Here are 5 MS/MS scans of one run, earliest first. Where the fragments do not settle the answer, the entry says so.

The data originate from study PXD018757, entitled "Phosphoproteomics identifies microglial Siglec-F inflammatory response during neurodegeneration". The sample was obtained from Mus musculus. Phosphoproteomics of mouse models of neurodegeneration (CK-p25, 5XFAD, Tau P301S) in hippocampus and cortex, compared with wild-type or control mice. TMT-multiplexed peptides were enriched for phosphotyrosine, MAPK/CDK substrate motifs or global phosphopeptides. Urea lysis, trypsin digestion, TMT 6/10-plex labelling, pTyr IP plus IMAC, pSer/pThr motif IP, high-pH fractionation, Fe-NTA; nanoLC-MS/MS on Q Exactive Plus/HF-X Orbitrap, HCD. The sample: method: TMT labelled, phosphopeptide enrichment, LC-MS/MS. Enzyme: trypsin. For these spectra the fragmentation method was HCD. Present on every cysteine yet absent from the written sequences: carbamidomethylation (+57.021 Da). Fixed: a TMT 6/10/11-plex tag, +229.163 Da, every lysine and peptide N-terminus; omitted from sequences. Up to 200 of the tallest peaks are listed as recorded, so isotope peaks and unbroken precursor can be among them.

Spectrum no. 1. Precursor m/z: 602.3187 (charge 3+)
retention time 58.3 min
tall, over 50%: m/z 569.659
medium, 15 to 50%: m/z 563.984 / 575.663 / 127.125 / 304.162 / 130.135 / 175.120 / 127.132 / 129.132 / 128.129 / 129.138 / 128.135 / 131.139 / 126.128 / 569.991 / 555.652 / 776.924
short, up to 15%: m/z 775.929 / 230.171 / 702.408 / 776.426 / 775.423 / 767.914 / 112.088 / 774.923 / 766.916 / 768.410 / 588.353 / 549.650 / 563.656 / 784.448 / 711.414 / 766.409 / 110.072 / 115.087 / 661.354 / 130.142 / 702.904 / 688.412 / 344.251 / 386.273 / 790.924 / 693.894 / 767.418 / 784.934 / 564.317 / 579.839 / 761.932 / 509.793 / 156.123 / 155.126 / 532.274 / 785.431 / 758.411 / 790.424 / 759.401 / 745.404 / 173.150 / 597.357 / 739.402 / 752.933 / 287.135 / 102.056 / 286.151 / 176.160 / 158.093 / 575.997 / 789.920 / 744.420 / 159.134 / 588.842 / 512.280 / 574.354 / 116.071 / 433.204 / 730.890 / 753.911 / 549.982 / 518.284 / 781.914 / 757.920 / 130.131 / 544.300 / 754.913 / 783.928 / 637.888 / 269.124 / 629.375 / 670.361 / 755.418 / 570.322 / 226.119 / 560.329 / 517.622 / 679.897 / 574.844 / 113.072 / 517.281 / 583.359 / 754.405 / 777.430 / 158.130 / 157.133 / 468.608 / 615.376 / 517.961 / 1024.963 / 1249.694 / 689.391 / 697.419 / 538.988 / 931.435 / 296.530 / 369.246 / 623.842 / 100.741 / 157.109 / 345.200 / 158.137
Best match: RSFS[Phospho]KEVEER (85%) or RS[Phospho]FSKEVEER (10%)
Calculated mass: 1803.9286 Da; Protein: Eukaryotic translation initiation factor 4 gamma 1 (Eif4g1, Q6NZJ6); Organism: Mus musculus
Marked peaks (first sequence):
| m/z | ion |
|---|---|
| 175.12 | y1 |
| 304.16 | y2 |
| 433.20 | y3 |
| 532.27 | y4 |
| 509.79 | y6++ |
| 386.27 | b1 |
| 157.11 | y1-H2O |
| 158.09 | y1-NH3 |
| 286.15 | y2-H2O |
| 287.14 | y2-NH3 |
| 544.30 | y7-H3PO4++ |
| 661.35 | y9-H3PO4++ |
| 689.39 | b4-H3PO4 |
| 345.20 | b4-H3PO4++ |
| 588.35 | b6-H3PO4++ |
| 637.89 | b7-H3PO4++ |
| 702.41 | b8-H3PO4++ |
| 569.66 | precursor-H3PO4+++ |
| 102.06 | imm E |
| 112.09 | imm R-NH3 |
| 230.17 | whole tag |
| 126.13 | reporter |
| 127.13 | reporter |
| 127.13 | reporter |
| 128.13 | reporter |
| 128.14 | reporter |
| 129.13 | reporter |
| 129.14 | reporter |
| 130.13 | reporter |
| 130.14 | reporter |
| 130.14 | reporter |
| 131.14 | reporter |
| 569.99 | precursor-H3PO4+++ M+1 |
| 570.32 | precursor-H3PO4+++ M+2 |
| 702.90 | b8-H3PO4++ M+1 |

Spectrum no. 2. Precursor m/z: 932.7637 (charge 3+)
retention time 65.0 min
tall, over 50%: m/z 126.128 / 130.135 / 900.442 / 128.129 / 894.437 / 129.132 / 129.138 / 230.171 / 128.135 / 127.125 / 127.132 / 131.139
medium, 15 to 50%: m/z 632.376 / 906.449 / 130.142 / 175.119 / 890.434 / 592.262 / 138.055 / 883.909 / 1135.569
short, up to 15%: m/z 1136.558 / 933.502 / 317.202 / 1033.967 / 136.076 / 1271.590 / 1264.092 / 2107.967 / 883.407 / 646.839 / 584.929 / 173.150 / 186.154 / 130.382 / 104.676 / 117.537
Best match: SCDNASAKSS[Phospho]DSDVSDVSAISR (45%) or SCDNASAKS[Phospho]SDSDVSDVSAISR (35%) or SCDNAS[Phospho]AKSSDSDVSDVSAISR (10%)
Protein: Regulating synaptic membrane exocytosis protein 1 (Rims1, Q99NE5); Organism: Mus musculus
Marked peaks (first sequence):
| m/z | ion |
|---|---|
| 175.12 | y1 |
| 632.38 | y6 |
| 1135.57 | y11 |
| 317.20 | b1 |
| 592.26 | b3 |
| 646.84 | b8++ |
| 883.41 | b13-H3PO4++ |
| 1033.97 | b16-H3PO4++ |
| 230.17 | whole tag |
| 126.13 | reporter |
| 127.13 | reporter |
| 127.13 | reporter |
| 128.13 | reporter |
| 128.14 | reporter |
| 129.13 | reporter |
| 129.14 | reporter |
| 130.14 | reporter |
| 130.14 | reporter |
| 131.14 | reporter |

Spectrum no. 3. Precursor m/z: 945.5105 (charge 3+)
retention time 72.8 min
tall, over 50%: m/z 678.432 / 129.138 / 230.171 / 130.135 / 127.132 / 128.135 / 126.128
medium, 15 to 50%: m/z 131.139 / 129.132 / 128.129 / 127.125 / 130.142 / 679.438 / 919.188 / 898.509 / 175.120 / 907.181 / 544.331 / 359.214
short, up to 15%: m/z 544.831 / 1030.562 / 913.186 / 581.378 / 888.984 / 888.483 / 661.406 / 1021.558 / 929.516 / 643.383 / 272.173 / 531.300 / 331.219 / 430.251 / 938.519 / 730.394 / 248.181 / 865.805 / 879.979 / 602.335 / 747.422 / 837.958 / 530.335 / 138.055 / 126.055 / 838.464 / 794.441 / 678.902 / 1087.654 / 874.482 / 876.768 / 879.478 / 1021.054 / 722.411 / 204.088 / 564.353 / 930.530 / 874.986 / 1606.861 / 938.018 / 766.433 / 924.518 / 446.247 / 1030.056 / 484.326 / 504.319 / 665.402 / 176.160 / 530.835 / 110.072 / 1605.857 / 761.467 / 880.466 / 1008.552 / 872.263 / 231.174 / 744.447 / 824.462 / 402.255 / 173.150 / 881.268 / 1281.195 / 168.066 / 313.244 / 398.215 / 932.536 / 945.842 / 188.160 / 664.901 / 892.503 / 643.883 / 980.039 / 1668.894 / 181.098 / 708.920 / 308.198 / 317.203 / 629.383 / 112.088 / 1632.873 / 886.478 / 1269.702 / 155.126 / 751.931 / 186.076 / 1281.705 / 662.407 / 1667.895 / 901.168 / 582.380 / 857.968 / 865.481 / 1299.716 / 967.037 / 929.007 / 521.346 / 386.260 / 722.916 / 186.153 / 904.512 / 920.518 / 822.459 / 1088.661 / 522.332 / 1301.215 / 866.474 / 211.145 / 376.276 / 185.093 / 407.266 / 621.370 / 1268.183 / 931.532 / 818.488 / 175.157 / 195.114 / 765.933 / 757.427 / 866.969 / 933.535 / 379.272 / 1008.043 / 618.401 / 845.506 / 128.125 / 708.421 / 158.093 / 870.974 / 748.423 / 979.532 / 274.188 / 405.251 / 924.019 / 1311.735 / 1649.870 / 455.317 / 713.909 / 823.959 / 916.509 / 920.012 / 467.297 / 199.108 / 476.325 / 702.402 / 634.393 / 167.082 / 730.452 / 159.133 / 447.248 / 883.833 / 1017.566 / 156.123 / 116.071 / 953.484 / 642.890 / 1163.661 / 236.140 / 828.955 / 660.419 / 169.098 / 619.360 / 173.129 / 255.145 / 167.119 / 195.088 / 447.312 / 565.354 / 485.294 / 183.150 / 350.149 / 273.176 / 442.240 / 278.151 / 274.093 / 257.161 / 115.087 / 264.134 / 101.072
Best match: EATAQKPTASSGSTVTT[Phospho]PPPLVR (90%)
Calculated mass: 2833.4992 Da; Protein: Transcriptional repressor p66 alpha (Gatad2a, Q8CHY6); Organism: Mus musculus
Marked peaks:
| m/z | ion |
|---|---|
| 175.12 | y1 |
| 274.19 | y2 |
| 484.33 | y4 |
| 581.38 | y5 |
| 678.43 | y6 |
| 359.21 | b1 |
| 430.25 | b2 |
| 531.30 | b3 |
| 602.34 | b4 |
| 730.39 | b5 |
| 1087.65 | b6 |
| 544.33 | b6++ |
| 643.38 | b8++ |
| 678.90 | b9++ |
| 722.41 | b10++ |
| 765.93 | b11++ |
| 794.44 | b12++ |
| 837.96 | b13++ |
| 888.48 | b14++ |
| 938.02 | b15++ |
| 158.09 | y1-NH3 |
| 257.16 | y2-NH3 |
| 467.30 | y4-NH3 |
| 564.35 | y5-NH3 |
| 661.41 | y6-NH3 |
| 761.47 | y7-H3PO4 |
| 713.91 | b10-NH3++ |
| 828.96 | b13-H2O++ |
| 879.48 | b14-H2O++ |
| 929.01 | b15-H2O++ |
| 979.53 | b16-H2O++ |
| 1030.06 | b17-H3PO4++ |
| 331.22 | a1 |
| 402.26 | a2 |
| 702.40 | a5 |
| 167.12 | internal PP-CO |
| 181.10 | internal PT-H2O |
| 183.15 | internal PL-CO |
| 195.11 | internal PP |
| 199.11 | internal PT |
| 211.15 | internal PL |
| 308.20 | internal PPL |
| 405.25 | internal PPPL |
| 407.27 | internal PPLV |
| 455.32 | internal KP |
| 504.32 | internal PPPLV |
| 101.07 | imm Q |
| 112.09 | imm R-NH3 |
| 230.17 | whole tag |
| 126.13 | reporter |
| 127.13 | reporter |
| 127.13 | reporter |
| 128.13 | reporter |
| 128.13 | reporter |
| 128.14 | reporter |
| 129.13 | reporter |
| 129.14 | reporter |
| 130.14 | reporter |
| 130.14 | reporter |
| 131.14 | reporter |
| 231.17 | whole tag M+1 |
| 544.83 | b6++ M+1 |
| 565.35 | y5-NH3 M+1 |
| 582.38 | y5 M+1 |
| 643.88 | b8++ M+1 |
| 662.41 | y6-NH3 M+1 |
| 679.44 | y6 M+1 |
| 722.92 | b10++ M+1 |
| 838.46 | b13++ M+1 |
| 879.98 | b14-H2O++ M+1 |
| 888.98 | b14++ M+1 |
| 938.52 | b15++ M+1 |
| 980.04 | b16-H2O++ M+1 |
| 1088.66 | b6 M+1 |

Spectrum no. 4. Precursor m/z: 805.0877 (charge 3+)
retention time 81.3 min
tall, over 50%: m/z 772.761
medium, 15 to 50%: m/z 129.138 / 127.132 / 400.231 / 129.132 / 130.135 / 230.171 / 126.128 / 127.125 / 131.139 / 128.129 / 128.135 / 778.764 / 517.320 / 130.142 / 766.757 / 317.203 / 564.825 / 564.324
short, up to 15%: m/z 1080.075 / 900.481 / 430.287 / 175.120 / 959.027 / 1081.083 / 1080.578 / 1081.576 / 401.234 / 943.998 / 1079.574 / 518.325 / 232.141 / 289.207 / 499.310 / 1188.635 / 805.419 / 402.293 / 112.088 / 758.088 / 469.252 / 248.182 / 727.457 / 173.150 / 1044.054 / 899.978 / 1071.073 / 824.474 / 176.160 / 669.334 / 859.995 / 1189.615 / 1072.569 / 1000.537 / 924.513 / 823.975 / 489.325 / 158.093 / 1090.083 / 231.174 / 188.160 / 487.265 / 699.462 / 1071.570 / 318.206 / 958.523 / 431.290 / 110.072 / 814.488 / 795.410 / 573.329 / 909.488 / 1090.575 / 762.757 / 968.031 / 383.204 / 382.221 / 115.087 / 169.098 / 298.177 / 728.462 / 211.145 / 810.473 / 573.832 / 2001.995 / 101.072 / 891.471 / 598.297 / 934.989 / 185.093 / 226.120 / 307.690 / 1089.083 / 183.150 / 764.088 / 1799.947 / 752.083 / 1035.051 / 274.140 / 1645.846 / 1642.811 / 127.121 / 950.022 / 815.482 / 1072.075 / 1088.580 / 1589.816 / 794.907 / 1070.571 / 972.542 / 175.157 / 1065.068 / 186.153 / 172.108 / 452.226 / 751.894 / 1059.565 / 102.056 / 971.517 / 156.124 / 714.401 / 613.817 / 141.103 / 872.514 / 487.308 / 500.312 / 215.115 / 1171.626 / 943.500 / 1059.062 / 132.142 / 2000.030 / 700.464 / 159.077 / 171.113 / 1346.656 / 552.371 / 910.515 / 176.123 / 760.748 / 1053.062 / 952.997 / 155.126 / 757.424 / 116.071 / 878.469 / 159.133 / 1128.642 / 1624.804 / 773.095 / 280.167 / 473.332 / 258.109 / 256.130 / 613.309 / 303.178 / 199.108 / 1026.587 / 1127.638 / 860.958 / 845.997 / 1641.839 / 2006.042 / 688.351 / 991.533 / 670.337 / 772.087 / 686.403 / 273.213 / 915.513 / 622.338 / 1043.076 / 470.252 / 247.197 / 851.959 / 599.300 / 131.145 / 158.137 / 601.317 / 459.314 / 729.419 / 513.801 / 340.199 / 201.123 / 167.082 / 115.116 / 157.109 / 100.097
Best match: SLSPLSGTTDTKAES[Phospho]PAGR (99%)
Calculated mass: 2412.2303 Da; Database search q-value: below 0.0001; Protein: Apoptotic chromatin condensation inducer in the nucleus (Acin1, Q9JIX8); Organism: Mus musculus
Marked peaks:
| m/z | ion |
|---|---|
| 175.12 | y1 |
| 232.14 | y2 |
| 303.18 | y3 |
| 400.23 | y4 |
| 613.31 | y9++ |
| 317.20 | b1 |
| 430.29 | b2 |
| 517.32 | b3 |
| 727.46 | b5 |
| 814.49 | b6 |
| 1188.64 | b10 |
| 823.98 | b12++ |
| 157.11 | y1-H2O |
| 158.09 | y1-NH3 |
| 215.12 | y2-NH3 |
| 382.22 | y4-H2O |
| 383.20 | y4-NH3 |
| 469.25 | y5-H3PO4 |
| 598.30 | y6-H3PO4 |
| 669.33 | y7-H3PO4 |
| 1026.59 | y8-H3PO4 |
| 513.80 | y8-H3PO4++ |
| 1127.64 | y9-H3PO4 |
| 564.32 | y9-H3PO4++ |
| 794.91 | y14-H3PO4++ |
| 899.98 | y16-H3PO4++ |
| 943.50 | y17-H3PO4++ |
| 499.31 | b3-H2O |
| 958.52 | b15-H3PO4++ |
| 1071.07 | b18-H3PO4++ |
| 289.21 | a1 |
| 402.29 | a2 |
| 489.33 | a3 |
| 699.46 | a5 |
| 226.12 | internal PAG |
| 280.17 | internal LSP-H2O |
| 298.18 | internal LSP |
| 102.06 | imm E |
| 112.09 | imm R-NH3 |
| 230.17 | whole tag |
| 126.13 | reporter |
| 127.12 | reporter |
| 127.13 | reporter |
| 127.13 | reporter |
| 128.13 | reporter |
| 128.14 | reporter |
| 129.13 | reporter |
| 129.14 | reporter |
| 130.14 | reporter |
| 130.14 | reporter |
| 131.14 | reporter |
| 131.15 | reporter |
| 132.14 | reporter M+1 |
| 176.12 | y1 M+1 |
| 231.17 | whole tag M+1 |
| 318.21 | b1 M+1 |
| 401.23 | y4 M+1 |
| 431.29 | b2 M+1 |
| 470.25 | y5-H3PO4 M+1 |
| 500.31 | b3-H2O M+1 |
| 518.33 | b3 M+1 |
| 564.83 | y9-H3PO4++ M+1 |
| 599.30 | y6-H3PO4 M+1 |
| 670.34 | y7-H3PO4 M+1 |
| 700.46 | a5 M+1 |
| 728.46 | b5 M+1 |
| 824.47 | b12++ M+1 |
| 1071.57 | b18-H3PO4++ M+1 |
| 1072.08 | b18-H3PO4++ M+2 |
| 1128.64 | y9-H3PO4 M+1 |

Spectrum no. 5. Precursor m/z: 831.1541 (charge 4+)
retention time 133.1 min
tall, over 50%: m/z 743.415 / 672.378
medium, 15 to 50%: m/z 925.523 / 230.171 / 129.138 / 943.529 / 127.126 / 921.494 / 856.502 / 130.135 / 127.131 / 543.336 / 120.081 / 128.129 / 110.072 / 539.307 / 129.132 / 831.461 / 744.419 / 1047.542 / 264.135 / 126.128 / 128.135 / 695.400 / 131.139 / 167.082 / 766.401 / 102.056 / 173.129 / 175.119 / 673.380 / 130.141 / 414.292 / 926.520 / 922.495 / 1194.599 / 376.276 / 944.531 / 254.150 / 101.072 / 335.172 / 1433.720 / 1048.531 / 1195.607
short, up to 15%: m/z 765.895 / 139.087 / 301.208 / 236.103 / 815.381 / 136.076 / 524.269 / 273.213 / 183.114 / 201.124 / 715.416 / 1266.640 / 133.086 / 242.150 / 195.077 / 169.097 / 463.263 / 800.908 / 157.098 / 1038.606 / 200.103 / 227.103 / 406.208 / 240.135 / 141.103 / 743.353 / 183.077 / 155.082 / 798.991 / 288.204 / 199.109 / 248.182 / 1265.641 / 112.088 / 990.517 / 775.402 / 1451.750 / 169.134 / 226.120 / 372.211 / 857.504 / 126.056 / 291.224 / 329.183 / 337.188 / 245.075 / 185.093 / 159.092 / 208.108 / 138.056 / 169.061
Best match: ALEEALSIQASPSS[Phospho]PPAAFGS[Phospho]PEGVGGHLR (45%) or ALEEALSIQAS[Phospho]PSSPPAAFGS[Phospho]PEGVGGHLR (45%) or ALEEALSIQASPS[Phospho]SPPAAFGS[Phospho]PEGVGGHLR (10%)
Protein: TNFAIP3-interacting protein 1 (Tnip1, Q9WUU8); Organism: Mus musculus
Marked peaks (first sequence):
| m/z | ion |
|---|---|
| 175.12 | y1 |
| 288.20 | y2 |
| 539.31 | y5 |
| 695.40 | y7 |
| 921.49 | y9 |
| 301.21 | b1 |
| 414.29 | b2 |
| 543.34 | b3 |
| 672.38 | b4 |
| 743.42 | b5 |
| 856.50 | b6 |
| 943.53 | b7 |
| 990.52 | y10-H3PO4 |
| 1047.54 | y11-H3PO4 |
| 524.27 | y11-H3PO4++ |
| 1194.60 | y12-H3PO4 |
| 1265.64 | y13-H3PO4 |
| 1433.72 | y15-H3PO4 |
| 765.90 | y16-H3PO4++ |
| 925.52 | b7-H2O |
| 1038.61 | b8-H2O |
| 273.21 | a1 |
| 715.42 | a5 |
| 141.10 | internal PA-CO |
| 157.10 | internal GV |
| 167.08 | internal SP-H2O |
| 169.10 | internal PA |
| 173.13 | internal LS-CO |
| 183.11 | internal LS-H2O |
| 185.09 | internal SP |
| 199.11 | internal PE-CO |
| 200.10 | internal QA |
| 201.12 | internal LS |
| 227.10 | internal PE |
| 240.14 | internal PAA |
| 242.15 | internal IQ |
| 329.18 | internal SIQ |
| 337.19 | internal PPAA |
| 101.07 | imm Q |
| 102.06 | imm E |
| 110.07 | imm H |
| 112.09 | imm R-NH3 |
| 120.08 | imm F |
| 230.17 | whole tag |
| 126.13 | reporter |
| 127.13 | reporter |
| 127.13 | reporter |
| 128.13 | reporter |
| 128.14 | reporter |
| 129.13 | reporter |
| 129.14 | reporter |
| 130.14 | reporter |
| 130.14 | reporter |
| 131.14 | reporter |
| 673.38 | b4 M+1 |
| 744.42 | b5 M+1 |
| 766.40 | y16-H3PO4++ M+1 |
| 857.50 | b6 M+1 |
| 922.50 | y9 M+1 |
| 926.52 | b7-H2O M+1 |
| 944.53 | b7 M+1 |
| 1195.61 | y12-H3PO4 M+1 |
| 1266.64 | y13-H3PO4 M+1 |